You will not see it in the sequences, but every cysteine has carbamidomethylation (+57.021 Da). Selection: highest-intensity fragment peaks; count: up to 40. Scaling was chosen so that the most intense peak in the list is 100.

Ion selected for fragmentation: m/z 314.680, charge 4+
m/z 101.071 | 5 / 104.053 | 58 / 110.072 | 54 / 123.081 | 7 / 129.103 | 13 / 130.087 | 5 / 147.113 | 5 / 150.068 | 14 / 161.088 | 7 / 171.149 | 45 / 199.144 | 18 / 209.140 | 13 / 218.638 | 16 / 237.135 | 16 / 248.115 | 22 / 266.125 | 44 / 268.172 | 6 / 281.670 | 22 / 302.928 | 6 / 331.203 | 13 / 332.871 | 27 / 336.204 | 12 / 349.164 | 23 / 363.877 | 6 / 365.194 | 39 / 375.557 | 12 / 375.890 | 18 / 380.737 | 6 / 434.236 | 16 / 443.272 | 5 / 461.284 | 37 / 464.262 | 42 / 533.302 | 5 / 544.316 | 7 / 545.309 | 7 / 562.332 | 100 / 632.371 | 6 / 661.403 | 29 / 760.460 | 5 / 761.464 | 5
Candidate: MGAHVVVTARSK
Match probability: 0.99
Calculated mass: 1254.6867 Da; Explained intensity: 74%; Backbone bonds with an ion: 7 of 11; Source protein: 11-beta-hydroxysteroid dehydrogenase 1 (HSD11B1, P28845); Protein positions: 57-68; Taxon: Homo sapiens; Stretches of unproven order: G2-A3, H4-V5, A9-S11
Assigned peaks: 562.332 = y5 | 104.053 = M immonium | 110.072 = H immonium | 171.149 = internal VV-CO | 266.125 = internal GAH | 365.194 = internal GAHV | 461.284 = y4 | 661.403 = y6 | 332.871 = y9³⁺ | 281.670 = y5²⁺ | 199.144 = internal VV | 237.135 = internal HV | 129.103 = y1-H2O | 331.203 = y6²⁺ | 209.140 = internal HV-CO | 375.557 = y11³⁺ | 336.204 = internal HVV | 545.309 = y5-NH3 | 544.316 = y5-H2O | 380.737 = y7²⁺ | 147.113 = y1 | 760.460 = y7 | 130.087 = y1-NH3 | 443.272 = y4-H2O

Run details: Derived from Homo sapiens. The sample: method: Q Exactive, LC-MS/MS. Protease used: trypsin. Fragmented by HCD.